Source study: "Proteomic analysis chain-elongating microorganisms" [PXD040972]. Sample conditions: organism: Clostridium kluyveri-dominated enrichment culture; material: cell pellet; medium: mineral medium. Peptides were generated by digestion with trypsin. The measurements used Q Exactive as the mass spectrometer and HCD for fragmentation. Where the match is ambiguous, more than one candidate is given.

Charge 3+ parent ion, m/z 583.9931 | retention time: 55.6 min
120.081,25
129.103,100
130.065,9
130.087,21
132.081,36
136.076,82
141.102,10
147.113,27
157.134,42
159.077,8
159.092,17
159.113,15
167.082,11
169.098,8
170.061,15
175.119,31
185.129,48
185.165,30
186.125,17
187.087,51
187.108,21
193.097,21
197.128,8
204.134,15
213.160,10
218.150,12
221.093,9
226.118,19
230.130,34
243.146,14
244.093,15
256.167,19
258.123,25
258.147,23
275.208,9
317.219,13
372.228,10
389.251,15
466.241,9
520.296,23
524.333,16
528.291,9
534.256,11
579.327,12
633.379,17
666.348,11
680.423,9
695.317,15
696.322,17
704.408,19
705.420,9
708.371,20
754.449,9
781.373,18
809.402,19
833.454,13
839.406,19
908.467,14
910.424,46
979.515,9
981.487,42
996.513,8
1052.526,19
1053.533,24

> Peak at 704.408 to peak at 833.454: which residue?
The residue matching the gap of 129.046 is glutamate (E), residue mass 129.043.

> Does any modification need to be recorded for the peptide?
No reportable modification.

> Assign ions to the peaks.
129.103 is y(1)-H2O; 130.087 is y(1)-NH3; 136.076 is immonium Y; 147.113 is y(1); 185.165 is a(2); 213.160 is b(2); 275.208 is y(2); 372.228 is y(3)-NH3; 389.251 is y(3); 520.296 is y(4); 633.379 is y(5); 704.408 is y(6); 754.449 is b(7); 833.454 is y(7); 996.513 is y(8); 1053.533 is y(9)

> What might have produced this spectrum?
VLKDQIGYEALMNKK
Reliability: 99%
Lower-ranked matches: none

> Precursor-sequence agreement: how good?
Since the calculated m/z is 583.9904, the error works out to +4.6 ppm.

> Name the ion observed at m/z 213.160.
The peak at m/z 213.160 is assigned to b(2), which represents the first 2 residues (VL), charge 1+.

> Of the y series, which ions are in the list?
y1, y2, y3, y4, y5, y6, y7, y8 and y9.